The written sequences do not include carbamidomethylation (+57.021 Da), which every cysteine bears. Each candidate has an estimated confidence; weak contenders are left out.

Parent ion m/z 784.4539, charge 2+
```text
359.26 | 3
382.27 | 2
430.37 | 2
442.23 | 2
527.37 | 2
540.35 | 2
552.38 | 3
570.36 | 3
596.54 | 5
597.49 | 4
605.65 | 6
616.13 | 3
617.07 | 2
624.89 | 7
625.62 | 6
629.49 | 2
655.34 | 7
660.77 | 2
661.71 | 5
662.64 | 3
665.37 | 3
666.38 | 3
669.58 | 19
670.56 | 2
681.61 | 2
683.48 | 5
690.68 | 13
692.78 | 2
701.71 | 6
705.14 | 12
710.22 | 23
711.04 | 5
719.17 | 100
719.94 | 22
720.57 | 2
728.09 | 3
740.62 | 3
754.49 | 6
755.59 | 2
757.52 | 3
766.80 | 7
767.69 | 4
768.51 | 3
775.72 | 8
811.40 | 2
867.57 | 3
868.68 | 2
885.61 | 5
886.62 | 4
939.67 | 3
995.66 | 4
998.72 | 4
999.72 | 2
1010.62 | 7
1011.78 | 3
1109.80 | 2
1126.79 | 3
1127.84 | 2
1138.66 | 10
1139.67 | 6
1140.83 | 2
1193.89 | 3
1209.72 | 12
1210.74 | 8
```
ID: GMGPVQIKQAQAKVL, almost certain, 99%
Modifications: none
Formula: C69H122N20O19S
Calculated monoisotopic mass: 1566.8916 Da
From protein: S-adenosylmethionine decarboxylase proenzyme (speH, O34426)
Position in protein: 112-126
Organism: Bacillus subtilis
Neutral mass: 1566.893 Da
Stretches of unproven order: G1-M2, G3-V5
Matched peaks: 359.26 is y3, 430.37 is y4, 442.23 is b5, 540.35 is y5-H2O, 552.38 is b6-H2O, 570.36 is b6, 629.49 is y6, 665.37 is b7-H2O, 669.58 is b13++, 683.48 is b7, 690.68 is y13++, 719.17 is b14++, 757.52 is y7, 775.72 is prec-H2O++, 867.57 is y8-H2O, 885.61 is y8, 886.62 is y8 isotope, 939.67 is b9, 998.72 is y9, 999.72 is y9 isotope, 1010.62 is b10, 1011.78 is b10 isotope, 1109.80 is y10-NH3, 1126.79 is y10, 1127.84 is y10 isotope, 1138.66 is b11, 1139.67 is b11 isotope, 1209.72 is b12, 1210.74 is b12 isotope

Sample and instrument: The specimen is from Bacillus subtilis subsp. subtilis str. 168. The proteins were cleaved with trypsin. Fragmentation | CID. The fragment scans are low resolution (about ±0.5 m/z).